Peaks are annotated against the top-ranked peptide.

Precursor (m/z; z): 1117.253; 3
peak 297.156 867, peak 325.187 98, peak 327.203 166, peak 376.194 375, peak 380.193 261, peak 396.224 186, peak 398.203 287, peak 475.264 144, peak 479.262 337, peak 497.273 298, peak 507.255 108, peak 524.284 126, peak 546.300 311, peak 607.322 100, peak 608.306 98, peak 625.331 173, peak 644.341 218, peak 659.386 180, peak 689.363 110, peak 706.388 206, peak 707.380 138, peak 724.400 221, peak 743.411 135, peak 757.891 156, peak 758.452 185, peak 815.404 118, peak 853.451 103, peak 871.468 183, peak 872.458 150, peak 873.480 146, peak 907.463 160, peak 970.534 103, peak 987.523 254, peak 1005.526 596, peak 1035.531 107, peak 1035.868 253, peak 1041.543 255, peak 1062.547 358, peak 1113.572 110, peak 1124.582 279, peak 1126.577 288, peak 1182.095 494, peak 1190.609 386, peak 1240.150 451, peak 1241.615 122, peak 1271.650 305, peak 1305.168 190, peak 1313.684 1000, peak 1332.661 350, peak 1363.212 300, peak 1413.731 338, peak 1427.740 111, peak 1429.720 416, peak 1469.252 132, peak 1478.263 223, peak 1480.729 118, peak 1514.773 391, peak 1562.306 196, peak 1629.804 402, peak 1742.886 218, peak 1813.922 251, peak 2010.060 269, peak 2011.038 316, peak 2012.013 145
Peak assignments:
376.194	y3 +SNR
475.264	y4 +V
546.300	y5 +A
659.386	y6 +I
758.452	y7 +V
873.480	y8 +D
987.523	y9 +N
1124.582	y10 +H
1271.650	y11 +F
1427.740	y13 +GV
1514.773	y14 +S
757.891	y14²⁺
1629.804	y15 +D
815.404	y15²⁺
1742.886	y16 +I
1813.922	y17 +A
907.463	y17²⁺
2010.060	y19 +PV
1005.526	y19²⁺
1062.547	y20²⁺ +N
1126.577	y21²⁺ +Q
1190.609	y22²⁺ +Q
1240.150	y23²⁺ +V
1313.684	y24²⁺ +F
1363.212	y25²⁺ +V
1413.731	y26²⁺ +T
1041.543	y29³⁺ +PAQ
325.187	b3 +LNP
396.224	b4 +A
524.284	b5 +Q
625.331	b6 +T
724.400	b7 +V
871.468	b8 +F
970.534	b9 +V
1305.168	y24-NH3²⁺
1469.252	y27-NH3²⁺
507.255	b5-NH3
607.322	b6-H2O
608.306	b6-NH3
706.388	b7-H2O
707.380	b7-NH3
853.451	b8-H2O
1429.720	b27-NH3²⁺
297.156	PAQ internal
398.203	PAQT internal
497.273	PAQTV internal
644.341	PAQTVF internal
872.458	b8 isotope
2011.038	y19 isotope
2012.013	y19 2nd isotope
Top candidate: LNPAQTVFVQQNPVAIDSGVFHNDVIAVSNR
Confidence in the match: 99%
Molecular formula: C148H233N43O46
Backbone bonds with an ion: 25 of 30
Source protein: N-succinylarginine dihydrolase (astB, Q7N2H0)
Location: 228-258
Protein's organism: Photorhabdus laumondii
Neutral mass: 3348.737 Da
Order not shown by the fragments: L1-N2, P13-V14, G19-V20, S29-R31

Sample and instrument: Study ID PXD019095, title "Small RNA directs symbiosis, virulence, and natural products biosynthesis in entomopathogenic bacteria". This sample is of Photorhabdus laumondii origin. Proteins were cut into peptides with trypsin. MS/MS acquired on Q Exactive.